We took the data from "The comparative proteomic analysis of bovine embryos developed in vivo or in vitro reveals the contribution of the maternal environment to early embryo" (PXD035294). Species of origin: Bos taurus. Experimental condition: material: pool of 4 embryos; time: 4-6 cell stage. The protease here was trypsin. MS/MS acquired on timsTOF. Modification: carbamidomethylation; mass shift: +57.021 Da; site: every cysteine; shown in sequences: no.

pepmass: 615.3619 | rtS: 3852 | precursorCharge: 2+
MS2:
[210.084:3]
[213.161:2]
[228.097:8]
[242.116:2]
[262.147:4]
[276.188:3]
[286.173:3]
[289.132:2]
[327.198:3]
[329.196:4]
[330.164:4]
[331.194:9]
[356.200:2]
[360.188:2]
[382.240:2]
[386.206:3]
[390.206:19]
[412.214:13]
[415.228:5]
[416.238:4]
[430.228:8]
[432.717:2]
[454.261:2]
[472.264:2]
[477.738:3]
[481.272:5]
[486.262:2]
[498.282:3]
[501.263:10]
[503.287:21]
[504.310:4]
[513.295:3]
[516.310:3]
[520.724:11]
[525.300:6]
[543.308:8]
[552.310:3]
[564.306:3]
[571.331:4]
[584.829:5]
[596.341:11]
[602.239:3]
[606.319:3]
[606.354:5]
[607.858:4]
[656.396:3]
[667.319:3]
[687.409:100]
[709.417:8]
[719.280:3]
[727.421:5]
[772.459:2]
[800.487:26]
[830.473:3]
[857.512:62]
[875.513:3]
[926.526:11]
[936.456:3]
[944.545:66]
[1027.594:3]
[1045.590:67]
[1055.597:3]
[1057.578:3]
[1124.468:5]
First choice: ALTSGLALLQSR (0.99)
Precursor error: -3.8 ppm
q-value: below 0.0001
From protein: Dolichyl-diphosphooligosaccharide--protein glycosyltransferase subunit 1 (RPN1, A0AAA9TFB6)
Protein positions: 620-631
Observed mass: 1228.709 Da
Order taken from the database: A1-L2, A7-L8
Fragment annotation: 262.147 [y2] | 390.206 [y3] | 503.287 [y4] | 687.409 [y6] | 800.487 [y7] | 857.512 [y8] | 944.545 [y9] | 1045.590 [y10] | 286.173 [b3] | 430.228 [b5] | 543.308 [b6] | 727.421 [b8] | 1055.597 [b11] | 486.262 [y4-NH3] | 926.526 [y9-H2O] | 1027.594 [y10-H2O] | 571.331 [y11-NH3++] | 412.214 [b5-H2O] | 525.300 [b6-H2O] | 596.341 [b7-H2O] | 709.417 [b8-H2O] | 606.354 [precursor-H2O++]